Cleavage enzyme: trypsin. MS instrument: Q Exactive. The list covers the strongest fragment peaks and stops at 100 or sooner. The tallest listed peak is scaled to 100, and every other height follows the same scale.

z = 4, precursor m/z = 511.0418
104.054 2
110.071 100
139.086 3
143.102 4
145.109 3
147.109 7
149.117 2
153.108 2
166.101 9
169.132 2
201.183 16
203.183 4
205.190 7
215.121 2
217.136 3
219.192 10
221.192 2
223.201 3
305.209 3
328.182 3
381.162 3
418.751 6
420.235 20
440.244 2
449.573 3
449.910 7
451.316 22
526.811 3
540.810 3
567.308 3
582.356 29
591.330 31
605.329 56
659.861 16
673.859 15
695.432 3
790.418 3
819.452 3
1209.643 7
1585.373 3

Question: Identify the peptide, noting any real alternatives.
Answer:
- [iTRAQ8plex]-DFLRPFEHIMK[iTRAQ8plex]: 99%

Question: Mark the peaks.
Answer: 110.071 -> imm H, 605.329 -> b7++, 582.356 -> y2, 451.316 -> y1, 420.235 -> b1, 673.859 -> b8++, 1209.643 -> b7, 418.751 -> b4++, 540.810 -> b6++, 819.452 -> b4-NH3, 695.432 -> y3, 305.209 -> tag ion, 449.573 -> b8+++, 567.308 -> b2, 104.054 -> imm M